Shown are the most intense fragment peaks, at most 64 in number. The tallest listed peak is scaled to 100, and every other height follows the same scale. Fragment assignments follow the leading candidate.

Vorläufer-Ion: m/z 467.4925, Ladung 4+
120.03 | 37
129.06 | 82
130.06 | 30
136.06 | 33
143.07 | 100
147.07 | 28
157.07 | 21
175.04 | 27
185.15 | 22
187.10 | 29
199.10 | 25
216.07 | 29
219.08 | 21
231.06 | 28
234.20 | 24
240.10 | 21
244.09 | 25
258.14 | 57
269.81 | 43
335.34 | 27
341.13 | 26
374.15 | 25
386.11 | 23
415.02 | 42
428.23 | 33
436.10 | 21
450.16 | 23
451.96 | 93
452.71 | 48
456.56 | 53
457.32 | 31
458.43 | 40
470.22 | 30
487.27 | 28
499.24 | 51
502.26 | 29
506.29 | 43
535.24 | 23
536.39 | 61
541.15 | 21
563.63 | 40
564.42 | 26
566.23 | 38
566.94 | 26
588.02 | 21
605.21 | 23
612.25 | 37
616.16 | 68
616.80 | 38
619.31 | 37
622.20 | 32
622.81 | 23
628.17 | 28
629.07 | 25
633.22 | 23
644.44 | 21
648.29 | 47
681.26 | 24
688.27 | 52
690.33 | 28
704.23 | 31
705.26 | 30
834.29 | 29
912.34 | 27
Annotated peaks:
y1 +K: 147.07
y2 +S: 234.20
y8: 912.34
y8^2: 456.56
y9^2 +V: 506.29
y10^2 +D: 563.63
b2 +DK: 244.09
b4 +AI: 428.23
b5 +A: 499.24
y1-18: 129.06
a2 or y2-18: 216.07
y5 or b6: 612.25
y11^2 or b12^2: 628.17
Imm-Y: 136.06
Likeliest peptide: DKAIALEDVGDKNTYSK 99%
Mods: none
Monoisotopic mass: 1865.9371 Da
Mass error: +2.0 ppm
Share of listed intensity explained: 24%
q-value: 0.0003
Protein: Transferrin-like domain-containing protein (A0A913YRB0)
Species: Exaiptasia diaphana
Precursor neutral mass: 1865.941 Da

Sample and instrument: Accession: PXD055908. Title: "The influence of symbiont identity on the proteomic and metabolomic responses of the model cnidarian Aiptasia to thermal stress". Sample from Exaiptasia diaphana. The sample: material: host tissue fraction (symbionts removed). Digestion of the proteins employed trypsin. These are HCD spectra acquired on Orbitrap Fusion Lumos. Fragment tolerance: 0.5 m/z.